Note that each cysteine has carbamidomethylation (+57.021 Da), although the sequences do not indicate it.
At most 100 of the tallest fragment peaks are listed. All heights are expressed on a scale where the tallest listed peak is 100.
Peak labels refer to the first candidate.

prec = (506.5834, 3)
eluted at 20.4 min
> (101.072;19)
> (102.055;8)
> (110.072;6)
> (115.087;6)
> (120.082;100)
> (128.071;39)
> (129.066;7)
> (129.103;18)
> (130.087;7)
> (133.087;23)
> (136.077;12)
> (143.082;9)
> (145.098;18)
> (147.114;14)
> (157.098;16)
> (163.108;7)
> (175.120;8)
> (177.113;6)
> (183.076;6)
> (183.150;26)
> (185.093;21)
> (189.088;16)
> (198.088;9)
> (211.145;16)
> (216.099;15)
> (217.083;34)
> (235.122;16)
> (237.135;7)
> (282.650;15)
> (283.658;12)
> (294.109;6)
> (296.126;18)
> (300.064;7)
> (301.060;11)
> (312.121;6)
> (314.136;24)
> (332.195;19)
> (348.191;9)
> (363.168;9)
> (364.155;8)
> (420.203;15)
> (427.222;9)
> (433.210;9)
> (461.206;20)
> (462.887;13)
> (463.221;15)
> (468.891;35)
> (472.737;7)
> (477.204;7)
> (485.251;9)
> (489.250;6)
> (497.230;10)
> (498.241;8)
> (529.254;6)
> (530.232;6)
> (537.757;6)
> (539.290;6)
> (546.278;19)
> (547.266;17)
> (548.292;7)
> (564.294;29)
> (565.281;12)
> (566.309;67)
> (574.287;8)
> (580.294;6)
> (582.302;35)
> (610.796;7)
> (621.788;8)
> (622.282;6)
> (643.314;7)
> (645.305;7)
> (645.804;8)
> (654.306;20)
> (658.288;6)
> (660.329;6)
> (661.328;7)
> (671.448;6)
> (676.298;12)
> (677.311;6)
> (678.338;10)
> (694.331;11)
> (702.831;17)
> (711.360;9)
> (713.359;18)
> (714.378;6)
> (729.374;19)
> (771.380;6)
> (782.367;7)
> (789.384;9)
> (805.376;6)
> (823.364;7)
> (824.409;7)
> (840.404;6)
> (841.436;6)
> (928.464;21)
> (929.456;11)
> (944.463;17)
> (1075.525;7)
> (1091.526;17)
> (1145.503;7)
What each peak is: 120.082 is immonium F; 468.891 is y(12)+++; 582.302 is y(5); 183.150 is a(2); 314.136 is internal-PSE; 654.306 is y(11)++; 461.206 is internal-PSEF; 332.195 is y(3); 729.374 is y(6); 546.278 is y(9)++; 101.072 is immonium Q; 129.103 is y(1)-H2O; 296.126 is internal-PSE-H2O; 1091.526 is y(9); 944.463 is y(8); 702.831 is y(12)++; 211.145 is b(2); 147.114 is y(1); 676.298 is internal-PSEFSQ; 565.281 is y(5)-NH3; 694.331 is y(12)-NH3++; 789.384 is b(7); 363.168 is internal-FSQ; 485.251 is y(4); 427.222 is b(4); 574.287 is b(5); 645.804 is y(11)-NH3++; 364.155 is internal-SEF; 102.055 is immonium E; 645.305 is y(11)-H2O++; 472.737 is y(8)++; 610.796 is y(10)++; 130.087 is y(1)-NH3; 643.314 is b(6)-H2O; 661.328 is b(6); 771.380 is b(7)-H2O; 110.072 is immonium H; 840.404 is y(7)-NH3; 677.311 is b(12)-H2O++; 537.757 is y(9)-NH3++
Ranked matches: {"LPSEFSQFPH(+15.99)GQK": "moderate"}

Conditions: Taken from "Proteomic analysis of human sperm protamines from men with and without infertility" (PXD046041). Taxon: Homo sapiens. Sample conditions: material: sperm; extract: acid-extracted protamines, gel bands of protamine 1 and 2. The peptides result from digestion with trypsin. The spectra were recorded on Orbitrap Fusion Lumos.